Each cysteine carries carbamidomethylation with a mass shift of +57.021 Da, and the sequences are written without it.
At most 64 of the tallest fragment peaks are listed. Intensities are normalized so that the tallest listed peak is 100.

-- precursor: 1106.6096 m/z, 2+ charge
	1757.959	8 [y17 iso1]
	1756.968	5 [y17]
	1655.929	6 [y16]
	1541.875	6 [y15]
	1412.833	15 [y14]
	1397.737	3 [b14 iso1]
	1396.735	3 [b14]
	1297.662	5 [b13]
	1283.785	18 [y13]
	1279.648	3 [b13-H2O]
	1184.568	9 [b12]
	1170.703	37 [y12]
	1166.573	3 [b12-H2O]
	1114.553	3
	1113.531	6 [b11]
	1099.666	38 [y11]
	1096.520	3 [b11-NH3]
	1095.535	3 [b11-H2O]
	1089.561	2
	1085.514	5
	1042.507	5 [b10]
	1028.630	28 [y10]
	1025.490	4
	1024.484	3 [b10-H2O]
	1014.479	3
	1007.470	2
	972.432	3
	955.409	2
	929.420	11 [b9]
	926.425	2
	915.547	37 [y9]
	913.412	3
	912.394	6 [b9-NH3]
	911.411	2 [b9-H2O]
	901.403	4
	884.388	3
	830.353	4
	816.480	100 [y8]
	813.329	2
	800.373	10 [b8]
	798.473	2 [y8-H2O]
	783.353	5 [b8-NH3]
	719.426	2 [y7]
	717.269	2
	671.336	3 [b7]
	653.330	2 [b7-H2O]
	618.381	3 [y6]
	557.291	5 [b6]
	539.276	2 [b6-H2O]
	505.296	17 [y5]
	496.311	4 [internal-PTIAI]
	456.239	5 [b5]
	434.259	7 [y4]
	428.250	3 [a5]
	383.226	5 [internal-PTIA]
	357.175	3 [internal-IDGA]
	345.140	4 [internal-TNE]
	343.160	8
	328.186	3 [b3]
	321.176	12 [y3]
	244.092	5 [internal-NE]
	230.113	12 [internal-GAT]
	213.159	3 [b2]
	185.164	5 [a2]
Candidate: VIDGATNEELAALVPTIAISSK
Chance of being right: 0.99
Also possible: none
Mods: none
Formula: C97H166N24O34
Monoisotopic mass: 2211.1998 Da
Precursor mass error: +2.2 ppm
Bond coverage: 17 of 21
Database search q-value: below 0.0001
Observed mass: 2211.205 Da
Residues the ladder does not order: V1-I2, G4-A5, S20-K22

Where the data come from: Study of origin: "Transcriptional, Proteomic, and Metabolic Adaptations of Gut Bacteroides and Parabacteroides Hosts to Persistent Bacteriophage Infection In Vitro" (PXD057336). The study asks how gut Bacteroides and Parabacteroides hosts adapt to persistent phage infection (crAss-like and other phages), allowing phage and host to coexist. Four phage-host pairs were serially co-cultured with phage, or without phage as controls, for 5 days in FAB medium, with 4 biological replicates each. Cell pellets and culture supernatants were collected at mid-log phase on day 5 for proteomics. Digestion protease: trypsin. Instrument: Orbitrap Exploris 480; fragmentation: HCD.